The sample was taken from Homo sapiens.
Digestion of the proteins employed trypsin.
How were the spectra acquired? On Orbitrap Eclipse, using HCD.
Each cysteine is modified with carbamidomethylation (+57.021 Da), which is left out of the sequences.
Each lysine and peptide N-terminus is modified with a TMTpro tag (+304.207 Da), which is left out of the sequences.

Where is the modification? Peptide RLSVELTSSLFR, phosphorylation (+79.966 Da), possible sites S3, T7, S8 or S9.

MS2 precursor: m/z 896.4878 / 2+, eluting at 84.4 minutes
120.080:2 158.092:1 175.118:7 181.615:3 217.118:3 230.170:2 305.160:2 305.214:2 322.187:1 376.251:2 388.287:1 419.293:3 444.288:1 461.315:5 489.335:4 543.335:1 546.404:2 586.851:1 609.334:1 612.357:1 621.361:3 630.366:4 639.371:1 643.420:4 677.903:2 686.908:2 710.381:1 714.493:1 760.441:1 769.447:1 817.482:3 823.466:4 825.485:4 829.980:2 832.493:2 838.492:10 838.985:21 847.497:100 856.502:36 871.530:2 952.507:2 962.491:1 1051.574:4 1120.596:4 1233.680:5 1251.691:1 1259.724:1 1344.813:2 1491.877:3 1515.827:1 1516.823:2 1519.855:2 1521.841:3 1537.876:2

The site of modification is S3; the peptide is RLS(+79.97)VELTSSLFR. When tested against y7 at 823.466, y8 at 952.507 and y9 at 1051.574, the placement at S3 holds and the placement at T7 does not. There is a fit between y7 at 823.466, y8 at 952.507 and y9 at 1051.574 and S3, and none between y7 at 823.466, y8 at 952.507 and y9 at 1051.574 and S8. S3, not S9, is consistent with y7 at 823.466, y8 at 952.507 and y9 at 1051.574.

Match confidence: 0.99
Annotation: 120.080 imm(F), 158.092 y1-NH3, 175.118 y1, 305.160 y2-NH3, 305.214 whole tag, 322.187 y2, 461.315 b1, 543.335 b7-H3PO4^2+, 546.404 a2, 586.851 b8-H3PO4^2+, 609.334 y5, 630.366 b9-H3PO4^2+, 643.420 b3-H3PO4, 686.908 b10-H3PO4^2+, 710.381 y6, 760.441 b11-H3PO4^2+, 823.466 y7, 847.497 parent-H3PO4^2+, 871.530 b5-H3PO4, 952.507 y8, 1051.574 y9, 1120.596 y10-H3PO4, 1233.680 y11-H3PO4, 1259.724 b9-H3PO4